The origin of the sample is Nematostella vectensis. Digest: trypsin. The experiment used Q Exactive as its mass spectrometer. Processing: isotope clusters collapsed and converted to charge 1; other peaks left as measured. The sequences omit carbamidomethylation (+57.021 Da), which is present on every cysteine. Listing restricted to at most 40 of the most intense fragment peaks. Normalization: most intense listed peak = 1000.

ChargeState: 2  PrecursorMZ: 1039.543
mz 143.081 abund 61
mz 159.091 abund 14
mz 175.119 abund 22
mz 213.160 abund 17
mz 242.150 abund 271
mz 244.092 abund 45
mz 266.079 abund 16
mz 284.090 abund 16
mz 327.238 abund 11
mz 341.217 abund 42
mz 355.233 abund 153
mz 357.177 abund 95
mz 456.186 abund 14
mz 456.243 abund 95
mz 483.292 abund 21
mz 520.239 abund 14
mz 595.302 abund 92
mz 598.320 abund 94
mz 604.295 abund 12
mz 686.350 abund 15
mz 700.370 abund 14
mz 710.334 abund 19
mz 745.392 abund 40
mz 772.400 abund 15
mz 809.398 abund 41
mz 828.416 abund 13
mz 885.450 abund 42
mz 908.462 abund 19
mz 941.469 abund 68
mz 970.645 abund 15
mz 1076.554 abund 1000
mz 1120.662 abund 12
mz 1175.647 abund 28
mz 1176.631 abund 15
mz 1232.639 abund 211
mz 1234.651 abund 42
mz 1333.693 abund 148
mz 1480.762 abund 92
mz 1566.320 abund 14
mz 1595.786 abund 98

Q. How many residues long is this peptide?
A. 19 residues long.

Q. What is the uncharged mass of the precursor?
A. The calculation (m/z − 1.00728) × 2 returns 2077.071 Da.

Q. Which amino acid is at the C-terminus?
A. Arginine, i.e. R.

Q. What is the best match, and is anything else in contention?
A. [Carbamyl]-VVLQDFTGVPAVVDFAAMR
Assignment confidence: 0.90
Other candidates: none

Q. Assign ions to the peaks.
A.
143.081 b(1)+
175.119 y(1)+
213.160 VL internal
242.150 b(2)+
244.092 QD internal
327.238 a(3)+
341.217 VLQ internal
355.233 b(3)+
357.177 LQD internal
456.243 VLQD internal
483.292 b(4)+
595.302 y(5)+
598.320 b(5)+
710.334 y(6)+
745.392 b(6)+
809.398 y(7)+
885.450 b(8)-H2O+
908.462 y(8)+
1076.554 y(10)+
1232.639 y(12)+
1333.693 y(13)+
1480.762 y(14)+
1595.786 y(15)+

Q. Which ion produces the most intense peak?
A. For m/z 1076.554, the assignment is y(10)+: the last 10 residues (PAVVDFAAMR), charge 1+.